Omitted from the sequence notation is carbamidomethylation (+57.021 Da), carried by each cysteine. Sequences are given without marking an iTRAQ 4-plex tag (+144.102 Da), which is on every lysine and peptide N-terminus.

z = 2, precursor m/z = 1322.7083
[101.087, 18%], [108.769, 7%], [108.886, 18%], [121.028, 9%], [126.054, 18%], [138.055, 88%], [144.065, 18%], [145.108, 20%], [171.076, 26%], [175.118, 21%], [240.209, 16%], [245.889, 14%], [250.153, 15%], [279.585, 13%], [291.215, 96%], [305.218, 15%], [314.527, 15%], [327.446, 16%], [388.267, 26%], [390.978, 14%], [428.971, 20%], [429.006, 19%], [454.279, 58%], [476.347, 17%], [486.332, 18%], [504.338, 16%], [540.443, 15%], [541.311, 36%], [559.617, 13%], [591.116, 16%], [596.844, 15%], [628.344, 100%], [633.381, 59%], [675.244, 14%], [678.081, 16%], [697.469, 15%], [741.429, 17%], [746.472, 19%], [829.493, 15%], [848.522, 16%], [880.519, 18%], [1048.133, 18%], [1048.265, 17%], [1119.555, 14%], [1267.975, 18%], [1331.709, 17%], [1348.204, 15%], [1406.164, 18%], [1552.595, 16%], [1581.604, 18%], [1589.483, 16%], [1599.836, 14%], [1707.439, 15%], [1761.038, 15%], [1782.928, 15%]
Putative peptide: SKELTTEIDNNIEQISSYK
Conf.: very likely
Other candidates: -
Modified residues: only the fixed ones; Chemical formula: C106[13C]9H190N27[15N]3O40; Explained intensity: 37%; Backbone bonds with an ion: 8 of 18; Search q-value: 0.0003; Source protein: Keratin, type I cytoskeletal 10 (KRT10, P13645); Residues: 344-362; Species: Homo sapiens
Assignments: 291.22: y1 +K, 454.28: y2 +Y, 541.31: y3 +S, 628.34: y4 +S, 741.43: y5 +I, 504.34: b2 +SK, 633.38: b3 +E, 746.47: b4 +L, 486.33: b2-H2O, 476.35: a2, 145.11: intact tag

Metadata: The sample originates from Homo sapiens. Recorded for this sample: material: brain vessel tissue; groups in itraq mix: control and three intracranial aneurysm subgroups (pooled). The digesting enzyme was trypsin. Acquired on LTQ Orbitrap with HCD.